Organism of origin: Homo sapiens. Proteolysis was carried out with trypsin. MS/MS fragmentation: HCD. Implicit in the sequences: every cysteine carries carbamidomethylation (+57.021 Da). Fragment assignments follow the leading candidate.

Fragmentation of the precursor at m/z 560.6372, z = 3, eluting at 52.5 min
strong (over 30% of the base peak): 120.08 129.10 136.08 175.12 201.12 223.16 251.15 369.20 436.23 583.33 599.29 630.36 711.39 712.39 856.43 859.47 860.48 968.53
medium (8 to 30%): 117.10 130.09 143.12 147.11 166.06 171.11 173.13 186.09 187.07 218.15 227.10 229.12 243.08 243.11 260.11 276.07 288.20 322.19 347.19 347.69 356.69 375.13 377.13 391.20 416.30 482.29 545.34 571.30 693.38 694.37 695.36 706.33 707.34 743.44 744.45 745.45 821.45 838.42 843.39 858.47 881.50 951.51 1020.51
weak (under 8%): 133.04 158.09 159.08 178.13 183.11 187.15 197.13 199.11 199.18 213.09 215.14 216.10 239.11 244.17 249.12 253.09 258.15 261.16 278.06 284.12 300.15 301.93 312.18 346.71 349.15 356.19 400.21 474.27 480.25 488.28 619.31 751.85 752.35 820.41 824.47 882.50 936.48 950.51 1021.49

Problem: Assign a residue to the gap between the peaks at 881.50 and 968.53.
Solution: That is a gap of 87.03, so it matches serine (S) (residue mass 87.03).

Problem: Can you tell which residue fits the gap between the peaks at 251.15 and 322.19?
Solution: Gap 71.04: alanine (A), residue mass 71.04.

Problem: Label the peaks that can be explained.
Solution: y1+ = 175.12, y2+ = 312.18, y3+ = 369.20, y4+ = 482.29, y5+ = 583.33, y6+ = 711.39, y6++ = 356.19, y7+ = 824.47, y8+ = 881.50, y9+ = 968.53, b2+ = 251.15, b3+ = 322.19, b4+ = 436.23, b5+ = 599.29, b5++ = 300.15, b6+ = 712.39, b6++ = 356.69, b7++ = 400.21, b8+ = 856.43, y1-NH3+ = 158.09, y6-H2O+ = 693.38, y6-H2O++ = 347.19, y9-H2O+ = 950.51, b6-H2O+ = 694.37, b6-NH3+ = 695.36, b6-H2O++ = 347.69, b7-H2O++ = 391.20, b8-H2O+ = 838.42, b9-H2O+ = 951.51, a2+ = 223.16, a5+ = 571.30, internal GI-CO = 143.12, internal GI = 171.11, internal IS-CO = 173.13, internal IS-H2O = 183.11, internal AN = 186.09, internal TI-CO = 187.15, internal TI-H2O = 197.13, internal IS = 201.12, internal TI = 215.14, internal ISG = 258.15, internal ANY = 349.15, immonium Y = 136.08

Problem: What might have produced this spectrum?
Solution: HIANYISGIQTIGHR
Match confidence: 99%
Probable second peptide in the scan: VCDIAAELAR/2 at m/z 559.29, with b2+ = 260.11, b3+ = 375.13, y6+ = 630.36, y7+ = 743.44, y8+ = 858.47